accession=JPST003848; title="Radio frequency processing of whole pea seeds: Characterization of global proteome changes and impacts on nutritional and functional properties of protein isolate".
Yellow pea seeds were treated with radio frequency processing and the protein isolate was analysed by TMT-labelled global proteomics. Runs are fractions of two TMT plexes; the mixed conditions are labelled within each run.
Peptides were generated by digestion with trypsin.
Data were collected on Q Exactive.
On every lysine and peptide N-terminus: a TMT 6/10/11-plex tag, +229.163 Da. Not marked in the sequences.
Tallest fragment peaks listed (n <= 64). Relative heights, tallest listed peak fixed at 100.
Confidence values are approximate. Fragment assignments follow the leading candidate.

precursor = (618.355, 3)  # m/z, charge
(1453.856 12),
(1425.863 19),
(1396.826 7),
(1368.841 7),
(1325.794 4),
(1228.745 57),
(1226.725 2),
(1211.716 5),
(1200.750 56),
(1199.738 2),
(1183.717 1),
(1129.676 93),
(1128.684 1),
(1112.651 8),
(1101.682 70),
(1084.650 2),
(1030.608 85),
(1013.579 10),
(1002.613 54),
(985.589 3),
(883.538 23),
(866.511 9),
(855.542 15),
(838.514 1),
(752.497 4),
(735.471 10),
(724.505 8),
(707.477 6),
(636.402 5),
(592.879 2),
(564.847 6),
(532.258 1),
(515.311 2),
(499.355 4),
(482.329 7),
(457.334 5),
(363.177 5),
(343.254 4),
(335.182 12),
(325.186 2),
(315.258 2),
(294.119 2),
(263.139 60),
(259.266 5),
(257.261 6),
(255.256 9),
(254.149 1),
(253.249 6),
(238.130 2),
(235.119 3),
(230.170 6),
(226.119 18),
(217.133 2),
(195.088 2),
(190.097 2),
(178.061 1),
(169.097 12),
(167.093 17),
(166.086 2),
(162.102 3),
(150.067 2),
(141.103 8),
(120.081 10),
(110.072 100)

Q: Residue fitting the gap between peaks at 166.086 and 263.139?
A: The gap comes to 97.053. The residue that fits is proline (P), residue mass 97.053.

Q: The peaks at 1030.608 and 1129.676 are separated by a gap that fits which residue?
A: The match is valine (V): gap 99.068, residue mass 99.068.

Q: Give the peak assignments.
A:
110.072	imm(H)
120.081	imm(F)
141.103	internal-PA-CO
166.086	y1
167.093	internal-GH-CO
169.097	internal-PA
195.088	internal-GH
226.119	internal-PAG
230.170	tag ion
235.119	internal-HP
254.149	internal-PGV
263.139	y2
315.258	a1
325.186	internal-VPAG
343.254	b1
363.177	internal-PAGH
482.329	b2-NH3
499.355	b2
532.258	internal-PGVMF
636.402	b4-NH3
724.505	a5
735.471	b5-NH3
752.497	b5
855.542	a6
866.511	b6-NH3
883.538	b6
1002.613	a7
1013.579	b7-NH3
1030.608	b7
1101.682	a8
1112.651	b8-NH3
1129.676	b8
1200.750	a9
1211.716	b9-NH3
1228.745	b9
1325.794	b10
1368.841	a11
1396.826	b11
1425.863	a12
1453.856	b12

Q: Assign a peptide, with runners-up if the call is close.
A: LRPGVMFVVPAGHPF - near certain, 99%

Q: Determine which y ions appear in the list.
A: y1 and y2.

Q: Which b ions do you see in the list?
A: b1, b2, b5, b6, b7, b8, b9, b10, b11 and b12.

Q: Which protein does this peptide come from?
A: p54 protein (p54, O49927, Pisum sativum), residues 388 to 402.

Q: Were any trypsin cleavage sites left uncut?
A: Zero missed sites.